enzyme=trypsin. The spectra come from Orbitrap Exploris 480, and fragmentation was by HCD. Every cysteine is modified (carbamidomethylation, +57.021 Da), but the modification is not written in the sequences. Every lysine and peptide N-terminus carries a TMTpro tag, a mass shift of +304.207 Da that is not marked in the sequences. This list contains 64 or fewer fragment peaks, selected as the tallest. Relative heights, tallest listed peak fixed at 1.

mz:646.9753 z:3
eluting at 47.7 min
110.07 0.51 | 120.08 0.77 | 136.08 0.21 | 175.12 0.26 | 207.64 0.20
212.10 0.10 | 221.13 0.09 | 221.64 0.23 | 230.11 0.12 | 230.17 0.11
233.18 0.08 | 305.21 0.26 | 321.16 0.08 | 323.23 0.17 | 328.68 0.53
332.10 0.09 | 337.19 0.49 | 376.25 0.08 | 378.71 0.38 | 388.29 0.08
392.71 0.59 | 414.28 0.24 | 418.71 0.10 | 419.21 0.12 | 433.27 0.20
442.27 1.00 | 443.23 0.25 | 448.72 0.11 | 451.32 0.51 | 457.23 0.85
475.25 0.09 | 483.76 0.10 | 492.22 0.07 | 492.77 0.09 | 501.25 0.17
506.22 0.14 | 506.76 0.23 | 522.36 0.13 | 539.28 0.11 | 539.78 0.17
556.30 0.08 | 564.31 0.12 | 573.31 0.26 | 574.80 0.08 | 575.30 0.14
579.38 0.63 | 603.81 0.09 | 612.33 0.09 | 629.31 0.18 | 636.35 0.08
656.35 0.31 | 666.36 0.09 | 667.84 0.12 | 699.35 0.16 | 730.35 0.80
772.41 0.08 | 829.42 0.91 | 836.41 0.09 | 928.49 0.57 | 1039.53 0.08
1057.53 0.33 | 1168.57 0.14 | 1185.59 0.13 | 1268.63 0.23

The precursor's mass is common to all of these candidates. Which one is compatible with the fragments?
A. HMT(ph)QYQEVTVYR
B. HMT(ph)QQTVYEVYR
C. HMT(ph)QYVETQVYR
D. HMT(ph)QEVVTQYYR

Answer D: HMT(ph)QEVVTQYYR. Tally of matched b and y ions: 6 for A, 6 for B, 7 for C and 12 for D.

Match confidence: 99%
Explained peaks: [(110.07, "imm. H"), (136.08, "imm. Y"), (175.12, "y(1)"), (212.10, "internal TQ-18"), (221.64, "b(1)^2"), (230.11, "internal TQ"), (305.21, "whole tag"), (321.16, "y(2)-17"), (328.68, "b(3)-98^2"), (392.71, "b(4)-98^2"), (414.28, "a(1)"), (442.27, "b(1)"), (457.23, "b(5)-98^2"), (501.25, "y(3)"), (506.22, "b(5)^2"), (506.76, "b(6)-98^2"), (556.30, "b(7)-98^2"), (573.31, "b(2)"), (629.31, "y(4)"), (656.35, "b(3)-98"), (730.35, "y(5)"), (829.42, "y(6)"), (928.49, "y(7)"), (1039.53, "y(8)-18"), (1057.53, "y(8)"), (1168.57, "y(9)-17"), (1185.59, "y(9)"), (1268.63, "y(10)-98")]